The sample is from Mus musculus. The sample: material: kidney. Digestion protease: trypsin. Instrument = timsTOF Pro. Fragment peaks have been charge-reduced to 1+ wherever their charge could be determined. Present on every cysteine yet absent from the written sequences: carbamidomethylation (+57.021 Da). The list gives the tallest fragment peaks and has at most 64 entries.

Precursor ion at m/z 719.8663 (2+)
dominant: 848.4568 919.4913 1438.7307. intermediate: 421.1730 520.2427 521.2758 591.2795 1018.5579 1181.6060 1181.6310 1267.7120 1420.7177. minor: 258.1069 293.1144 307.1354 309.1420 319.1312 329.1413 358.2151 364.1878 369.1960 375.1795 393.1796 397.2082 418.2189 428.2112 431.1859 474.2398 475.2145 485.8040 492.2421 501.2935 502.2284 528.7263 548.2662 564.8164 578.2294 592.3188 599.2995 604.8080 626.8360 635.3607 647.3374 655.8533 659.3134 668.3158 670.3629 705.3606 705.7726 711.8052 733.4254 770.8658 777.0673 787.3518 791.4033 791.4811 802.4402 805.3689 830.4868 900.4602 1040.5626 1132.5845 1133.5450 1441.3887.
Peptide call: GAEYVADVLK(+86.04)CK
Probability correct: 0.70
Runners-up: GAEYVADVLKCK(+86.04) (prob. 0.20)
The peaks do not settle the modification site.
Protein's organism: Mus musculus
Annotated peaks, taking the likeliest candidate: 521.28 [y3] | 733.43 [y5] | 848.46 [y6] | 919.49 [y7] | 1018.56 [y8] | 1181.63 [y9] | 258.11 [b3] | 421.17 [b4] | 520.24 [b5] | 591.28 [b6] | 805.37 [b8] | 1132.58 [b10] | 502.23 [b5-18] | 787.35 [b8-18] | 900.46 [b9-18] | 393.18 [a4] | 492.24 [a5] | 1438.73 [p] | 293.11 [internal EY]